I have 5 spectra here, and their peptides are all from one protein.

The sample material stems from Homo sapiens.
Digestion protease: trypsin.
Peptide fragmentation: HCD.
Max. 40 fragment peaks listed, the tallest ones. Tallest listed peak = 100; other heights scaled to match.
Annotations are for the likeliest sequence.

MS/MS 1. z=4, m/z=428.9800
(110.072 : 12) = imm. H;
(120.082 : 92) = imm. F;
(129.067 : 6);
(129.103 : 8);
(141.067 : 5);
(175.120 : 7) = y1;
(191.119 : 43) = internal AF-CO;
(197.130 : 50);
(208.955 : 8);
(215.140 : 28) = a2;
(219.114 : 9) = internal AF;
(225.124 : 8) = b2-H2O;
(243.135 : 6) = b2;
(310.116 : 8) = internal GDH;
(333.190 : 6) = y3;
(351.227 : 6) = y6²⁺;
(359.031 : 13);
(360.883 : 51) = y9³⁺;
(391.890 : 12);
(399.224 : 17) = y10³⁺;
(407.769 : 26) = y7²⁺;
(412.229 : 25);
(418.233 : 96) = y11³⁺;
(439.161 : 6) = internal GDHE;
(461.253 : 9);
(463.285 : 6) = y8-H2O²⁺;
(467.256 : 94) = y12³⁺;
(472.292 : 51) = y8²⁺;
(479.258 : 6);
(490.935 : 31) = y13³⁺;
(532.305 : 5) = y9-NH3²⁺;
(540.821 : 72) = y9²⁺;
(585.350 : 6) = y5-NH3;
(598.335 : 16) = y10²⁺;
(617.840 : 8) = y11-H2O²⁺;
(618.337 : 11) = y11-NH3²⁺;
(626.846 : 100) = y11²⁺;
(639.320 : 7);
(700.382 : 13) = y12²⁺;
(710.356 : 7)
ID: ELAFGDHELVIRGTR
How sure: 90%
Next best: none found

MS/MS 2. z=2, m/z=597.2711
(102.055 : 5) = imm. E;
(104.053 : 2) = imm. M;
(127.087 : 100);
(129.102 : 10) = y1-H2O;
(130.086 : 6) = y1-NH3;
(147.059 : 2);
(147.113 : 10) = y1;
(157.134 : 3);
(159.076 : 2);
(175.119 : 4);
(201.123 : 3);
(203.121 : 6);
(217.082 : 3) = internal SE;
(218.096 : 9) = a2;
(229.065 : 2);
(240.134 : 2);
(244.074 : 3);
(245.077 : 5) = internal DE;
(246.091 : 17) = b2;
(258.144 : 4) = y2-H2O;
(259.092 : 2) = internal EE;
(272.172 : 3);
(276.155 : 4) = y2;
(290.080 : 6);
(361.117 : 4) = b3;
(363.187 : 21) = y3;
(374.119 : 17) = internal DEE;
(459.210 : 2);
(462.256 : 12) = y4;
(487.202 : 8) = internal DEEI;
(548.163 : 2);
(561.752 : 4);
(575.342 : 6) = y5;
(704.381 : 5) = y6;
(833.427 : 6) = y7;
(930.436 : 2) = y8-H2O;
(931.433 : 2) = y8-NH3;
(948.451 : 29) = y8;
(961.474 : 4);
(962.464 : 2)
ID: [Carbamyl]-AMDEEIVSEK
How sure: 99%
Next best: none found

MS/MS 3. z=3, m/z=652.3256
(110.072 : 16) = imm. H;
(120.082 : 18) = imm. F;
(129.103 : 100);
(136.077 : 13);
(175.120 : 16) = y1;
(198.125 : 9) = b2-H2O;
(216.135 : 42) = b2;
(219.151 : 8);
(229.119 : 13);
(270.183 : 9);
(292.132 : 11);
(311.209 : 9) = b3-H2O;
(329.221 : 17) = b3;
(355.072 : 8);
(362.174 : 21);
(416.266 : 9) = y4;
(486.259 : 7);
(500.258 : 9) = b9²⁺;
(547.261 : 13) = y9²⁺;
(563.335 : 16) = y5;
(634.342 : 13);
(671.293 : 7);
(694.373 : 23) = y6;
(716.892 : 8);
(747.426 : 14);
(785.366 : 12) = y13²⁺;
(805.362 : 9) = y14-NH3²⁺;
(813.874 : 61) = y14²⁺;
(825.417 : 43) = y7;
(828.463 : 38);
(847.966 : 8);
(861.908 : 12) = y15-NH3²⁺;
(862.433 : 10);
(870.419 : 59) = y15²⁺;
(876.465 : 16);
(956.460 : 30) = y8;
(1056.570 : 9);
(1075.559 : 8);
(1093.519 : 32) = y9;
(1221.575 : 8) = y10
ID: SKIGSNFQHMMMFAGLR
How sure: 99%
Next best: none found

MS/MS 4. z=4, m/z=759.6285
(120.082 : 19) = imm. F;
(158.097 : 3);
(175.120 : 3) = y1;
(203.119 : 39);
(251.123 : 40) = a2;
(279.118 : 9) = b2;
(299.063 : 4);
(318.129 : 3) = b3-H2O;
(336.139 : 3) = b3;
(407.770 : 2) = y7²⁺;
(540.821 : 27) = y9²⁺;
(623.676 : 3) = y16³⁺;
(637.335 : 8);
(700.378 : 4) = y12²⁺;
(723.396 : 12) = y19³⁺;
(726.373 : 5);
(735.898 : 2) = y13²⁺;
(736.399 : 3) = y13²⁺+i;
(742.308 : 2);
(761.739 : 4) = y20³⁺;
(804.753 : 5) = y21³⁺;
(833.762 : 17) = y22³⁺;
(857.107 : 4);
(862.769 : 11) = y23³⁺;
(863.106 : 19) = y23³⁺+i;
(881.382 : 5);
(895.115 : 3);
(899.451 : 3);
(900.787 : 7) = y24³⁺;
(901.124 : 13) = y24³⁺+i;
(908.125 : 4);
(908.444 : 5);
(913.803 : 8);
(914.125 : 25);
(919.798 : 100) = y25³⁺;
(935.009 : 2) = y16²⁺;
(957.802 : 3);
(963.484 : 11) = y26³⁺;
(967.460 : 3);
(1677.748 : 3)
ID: FMGNSSEDALDRELAFGDHELVIRGTR
How sure: 99%
Next best: none found

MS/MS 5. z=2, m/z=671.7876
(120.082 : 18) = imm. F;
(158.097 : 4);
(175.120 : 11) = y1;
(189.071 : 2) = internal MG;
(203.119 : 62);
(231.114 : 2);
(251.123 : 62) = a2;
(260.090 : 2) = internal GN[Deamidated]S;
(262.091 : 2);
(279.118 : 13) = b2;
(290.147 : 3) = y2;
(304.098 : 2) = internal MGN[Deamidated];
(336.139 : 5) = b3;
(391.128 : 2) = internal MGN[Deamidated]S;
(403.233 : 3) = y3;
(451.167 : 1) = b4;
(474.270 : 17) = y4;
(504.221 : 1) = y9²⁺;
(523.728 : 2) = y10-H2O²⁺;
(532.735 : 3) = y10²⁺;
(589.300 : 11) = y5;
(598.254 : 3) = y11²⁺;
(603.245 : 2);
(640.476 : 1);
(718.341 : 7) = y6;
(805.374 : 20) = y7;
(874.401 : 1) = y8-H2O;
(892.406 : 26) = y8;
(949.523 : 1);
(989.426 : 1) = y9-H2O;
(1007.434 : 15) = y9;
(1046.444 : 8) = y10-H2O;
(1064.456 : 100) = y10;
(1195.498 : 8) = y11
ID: FMGN[Deamidated]SSEDALDR
How sure: 99%
Next best: none found

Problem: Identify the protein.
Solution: Sodium/hydrogen exchanger 6 (SLC9A6, Q92581).

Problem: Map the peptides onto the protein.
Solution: AMDEEIVSEK (52-61), SKIGSNFQHMMMFAGLR (474-490), FMGNSSEDALDR (652-663), FMGNSSEDALDRELAFGDHELVIRGTR (652-678), ELAFGDHELVIRGTR (664-678).

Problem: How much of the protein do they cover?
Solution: covered=54; length=701 residues; coverage=8%